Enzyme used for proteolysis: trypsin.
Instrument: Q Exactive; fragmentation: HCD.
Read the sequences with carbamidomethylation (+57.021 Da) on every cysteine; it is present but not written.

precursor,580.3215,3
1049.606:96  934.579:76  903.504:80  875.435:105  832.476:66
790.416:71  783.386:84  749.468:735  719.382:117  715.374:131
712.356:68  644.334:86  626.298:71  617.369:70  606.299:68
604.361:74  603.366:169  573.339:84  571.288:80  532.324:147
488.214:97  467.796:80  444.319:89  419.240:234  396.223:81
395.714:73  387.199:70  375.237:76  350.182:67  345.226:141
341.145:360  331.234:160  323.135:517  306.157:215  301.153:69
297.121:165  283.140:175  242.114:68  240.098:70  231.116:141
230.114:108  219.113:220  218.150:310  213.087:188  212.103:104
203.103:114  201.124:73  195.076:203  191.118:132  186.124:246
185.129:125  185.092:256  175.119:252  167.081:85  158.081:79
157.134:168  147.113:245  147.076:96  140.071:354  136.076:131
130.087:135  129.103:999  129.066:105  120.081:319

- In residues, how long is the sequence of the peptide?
  The peptide has 16 residues.

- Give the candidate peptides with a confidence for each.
  #1 ETQFALDGKPAHIIAK (0.99)

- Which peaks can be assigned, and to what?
  129.103  y1-H2O
749.468  y7
341.145  b3-H2O
120.081  F immonium
218.150  y2
147.113  y1
419.240  internal-PAHI
306.157  internal-PAH
213.087  b2-H2O
603.366  internal-PAHIIA
331.234  y3
532.324  internal-PAHII
130.087  y1-NH3
203.103  a2
488.214  b4-H2O
1049.606  y10
444.319  y4
573.339  y11-NH3++
467.796  y9++
375.237  y7++
934.579  y9
201.124  y2-NH3
617.369  y12++
301.153  internal-DGK